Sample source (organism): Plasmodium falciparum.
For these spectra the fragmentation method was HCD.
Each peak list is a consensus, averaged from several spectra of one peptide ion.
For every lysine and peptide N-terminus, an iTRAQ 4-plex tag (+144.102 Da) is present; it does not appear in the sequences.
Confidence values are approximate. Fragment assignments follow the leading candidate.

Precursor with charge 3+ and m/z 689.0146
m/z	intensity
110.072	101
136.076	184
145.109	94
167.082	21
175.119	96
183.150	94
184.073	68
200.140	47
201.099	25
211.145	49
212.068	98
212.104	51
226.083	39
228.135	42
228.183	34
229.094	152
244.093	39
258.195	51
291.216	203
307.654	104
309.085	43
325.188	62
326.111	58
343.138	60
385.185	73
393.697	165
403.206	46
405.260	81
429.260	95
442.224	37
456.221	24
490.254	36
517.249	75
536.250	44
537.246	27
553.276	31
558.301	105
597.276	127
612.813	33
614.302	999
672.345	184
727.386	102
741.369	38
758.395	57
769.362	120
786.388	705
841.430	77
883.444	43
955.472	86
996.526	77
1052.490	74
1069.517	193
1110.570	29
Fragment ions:
145.109,intact tag
175.119,y1
183.150,internal PL-CO
200.140,internal LN-CO
201.099,internal NN-CO
211.145,internal PL
212.104,internal NP
226.083,internal NE-H2O
228.135,internal LN
229.094,internal NN
244.093,internal NE
258.195,b1
307.654,y5^2
325.188,internal NPL
343.138,internal NNN
403.206,y3
429.260,b3
456.221,internal LNNN
517.249,y4
553.276,internal PLNNN
558.301,b4
597.276,y5-NH3
614.302,y5
672.345,b5
727.386,y6
758.395,a6
769.362,b6-NH3
786.388,b6
841.430,y7
883.444,b7
955.472,y8
996.526,b8
1052.490,y9-NH3
1069.517,y9
1110.570,b9
Proposed peptide: LGNENNPLNNNIPNNNR (confidence 0.99)
Formula: C81[13C]3H137N30[15N]O30; Calculated mass: 2064.0219 Da; Share of listed intensity explained: 76%